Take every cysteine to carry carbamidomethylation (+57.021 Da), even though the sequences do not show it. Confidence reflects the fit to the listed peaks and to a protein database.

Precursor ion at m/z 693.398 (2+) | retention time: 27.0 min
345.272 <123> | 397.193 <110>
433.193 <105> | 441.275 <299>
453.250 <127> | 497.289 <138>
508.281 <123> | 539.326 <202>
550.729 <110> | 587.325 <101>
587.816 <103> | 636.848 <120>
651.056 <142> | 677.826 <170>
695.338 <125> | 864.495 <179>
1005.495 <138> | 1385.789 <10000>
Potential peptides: {"LVYEPLTARPAR": "good"}
Elemental formula: C63H104N18O17
Monoisotopic mass: 1384.7827 Da
Matched intensity: 86%
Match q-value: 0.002
Protein: 2'-deoxycytidine 5'-triphosphate deaminase (CCNA_02320, A0A0H3C8S3)
Species: Caulobacter vibrioides
Observed mass: 1384.781 Da
Ions assigned: y8²⁺ at 441.275, y10²⁺ at 587.325, y11²⁺ at 636.848, y8-NH3 at 864.495, parent at 1385.789

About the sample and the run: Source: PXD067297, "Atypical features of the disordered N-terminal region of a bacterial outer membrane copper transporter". The sample originates from Caulobacter vibrioides NA1000. Sample details: strain: NA1000; medium: PYE. Proteins were digested with trypsin. These spectra were measured on timsTOF Pro.